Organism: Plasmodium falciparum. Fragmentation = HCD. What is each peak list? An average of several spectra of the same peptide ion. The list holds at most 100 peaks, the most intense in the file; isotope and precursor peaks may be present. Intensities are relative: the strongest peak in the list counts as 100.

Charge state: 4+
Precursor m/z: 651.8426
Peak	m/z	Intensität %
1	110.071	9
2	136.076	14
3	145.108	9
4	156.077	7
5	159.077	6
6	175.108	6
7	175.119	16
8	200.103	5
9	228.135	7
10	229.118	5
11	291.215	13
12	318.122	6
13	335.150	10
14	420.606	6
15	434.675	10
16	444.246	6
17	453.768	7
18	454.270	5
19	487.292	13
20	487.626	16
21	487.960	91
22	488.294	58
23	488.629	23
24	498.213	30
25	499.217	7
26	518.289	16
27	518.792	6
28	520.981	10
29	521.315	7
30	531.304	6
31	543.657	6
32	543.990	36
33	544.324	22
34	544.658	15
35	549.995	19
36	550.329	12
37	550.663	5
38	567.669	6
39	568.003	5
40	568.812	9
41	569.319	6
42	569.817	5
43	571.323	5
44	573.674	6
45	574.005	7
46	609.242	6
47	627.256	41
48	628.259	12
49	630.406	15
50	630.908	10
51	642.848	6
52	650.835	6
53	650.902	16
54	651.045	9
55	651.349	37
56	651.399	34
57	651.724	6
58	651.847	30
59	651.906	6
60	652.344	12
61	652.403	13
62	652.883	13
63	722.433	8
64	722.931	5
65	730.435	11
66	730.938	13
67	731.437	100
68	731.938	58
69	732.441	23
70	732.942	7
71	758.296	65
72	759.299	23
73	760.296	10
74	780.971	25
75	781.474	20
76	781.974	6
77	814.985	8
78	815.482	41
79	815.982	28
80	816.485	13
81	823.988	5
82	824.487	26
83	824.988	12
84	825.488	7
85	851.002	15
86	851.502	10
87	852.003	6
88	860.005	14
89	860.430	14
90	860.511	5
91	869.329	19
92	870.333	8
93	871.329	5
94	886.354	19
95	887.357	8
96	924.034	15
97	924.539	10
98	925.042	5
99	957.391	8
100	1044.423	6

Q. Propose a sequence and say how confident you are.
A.
  (itraq4)-SK(itraq4)IQK(itraq4)LESDVSAQMEYC(cam)R - 99%

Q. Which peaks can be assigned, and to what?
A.
- 136.076: immonium Y
- 145.108: whole tag
- 159.077: internal SA
- 175.119: y1
- 200.103: internal AQ
- 318.122: y2-17
- 335.150: y2
- 420.606: b7^3
- 434.675: y6-18^2
- 487.960: b9^3
- 488.294: b9^3 isotope
- 488.629: b9^3 2nd isotope
- 498.213: y3
- 499.217: y3 isotope
- 520.981: b10^3
- 521.315: b10^3 isotope
- 549.995: b11^3
- 550.329: b11^3 isotope
- 550.663: b11^3 2nd isotope
- 573.674: b12^3
- 574.005: b12^3 isotope
- 609.242: y4-18
- 627.256: y4
- 628.259: y4 isotope
- 630.406: b7^2
- 630.908: b7^2 isotope
- 651.847: prec^4
- 722.433: b9-18^2
- 722.931: b9-18^2 isotope
- 731.437: b9^2
- 731.938: b9^2 isotope
- 732.441: b9^2 2nd isotope
- 732.942: b9^2 3rd isotope
- 758.296: y5
- 759.299: y5 isotope
- 760.296: y5 2nd isotope
- 780.971: b10^2
- 781.474: b10^2 isotope
- 781.974: b10^2 2nd isotope
- 815.482: b11-18^2
- 815.982: b11-18^2 isotope
- 816.485: b11-18^2 2nd isotope
- 824.487: b11^2
- 824.988: b11^2 isotope
- 825.488: b11^2 2nd isotope
- 851.002: b12-18^2
- 851.502: b12-18^2 isotope
- 852.003: b12-18^2 2nd isotope
- 860.005: b12^2
- 860.511: b12^2 isotope
- 869.329: y6-17
- 870.333: y6-17 isotope
- 871.329: y6-17 2nd isotope
- 886.354: y6
- 887.357: y6 isotope
- 924.034: b13^2
- 924.539: b13^2 isotope
- 925.042: b13^2 2nd isotope
- 957.391: y7
- 1044.423: y8

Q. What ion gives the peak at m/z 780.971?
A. m/z 780.971 is identified as b10^2, representing the first 10 residues (SKIQKLESDV), charge 2+.